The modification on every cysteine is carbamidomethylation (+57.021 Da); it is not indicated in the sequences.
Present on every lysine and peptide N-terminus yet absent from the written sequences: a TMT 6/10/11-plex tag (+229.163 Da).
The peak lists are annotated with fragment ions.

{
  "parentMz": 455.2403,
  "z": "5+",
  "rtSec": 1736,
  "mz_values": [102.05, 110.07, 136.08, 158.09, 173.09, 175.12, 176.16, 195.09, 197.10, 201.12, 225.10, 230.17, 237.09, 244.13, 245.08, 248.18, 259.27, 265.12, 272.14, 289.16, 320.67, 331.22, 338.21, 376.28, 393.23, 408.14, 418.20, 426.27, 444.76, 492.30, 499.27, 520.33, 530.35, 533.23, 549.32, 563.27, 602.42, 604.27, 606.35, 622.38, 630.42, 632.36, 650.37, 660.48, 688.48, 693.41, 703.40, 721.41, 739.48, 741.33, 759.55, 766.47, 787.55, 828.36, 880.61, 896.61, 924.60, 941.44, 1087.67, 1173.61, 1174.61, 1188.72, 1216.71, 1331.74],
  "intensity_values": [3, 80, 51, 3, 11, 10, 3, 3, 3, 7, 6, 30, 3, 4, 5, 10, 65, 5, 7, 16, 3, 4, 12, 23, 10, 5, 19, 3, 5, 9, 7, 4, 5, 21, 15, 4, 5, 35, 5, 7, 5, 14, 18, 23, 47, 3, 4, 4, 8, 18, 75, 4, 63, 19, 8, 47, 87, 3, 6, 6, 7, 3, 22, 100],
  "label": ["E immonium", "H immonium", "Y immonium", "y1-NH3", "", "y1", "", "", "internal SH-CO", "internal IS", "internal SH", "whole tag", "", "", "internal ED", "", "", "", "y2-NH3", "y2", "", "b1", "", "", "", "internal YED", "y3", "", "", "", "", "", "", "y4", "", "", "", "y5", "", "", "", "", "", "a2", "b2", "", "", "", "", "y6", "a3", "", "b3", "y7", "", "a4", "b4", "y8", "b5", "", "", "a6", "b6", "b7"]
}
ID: TKVHYEDISHADENR, 99%
Modifications: only the fixed ones | Monoisotopic mass: 2271.1650 Da | Precursor error: +0.1 ppm | Cleavages seen: 14 of 14 | Precursor neutral mass: 2271.165 Da

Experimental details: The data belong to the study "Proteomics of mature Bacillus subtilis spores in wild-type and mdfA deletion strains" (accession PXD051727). Source species: Bacillus subtilis PY79. Conditions of this sample: strain: PY79; material: mature spores; extract: high pH reversed-phase peptide fraction; fraction: 2. Digested with trypsin. Acquisition was done on Orbitrap Fusion.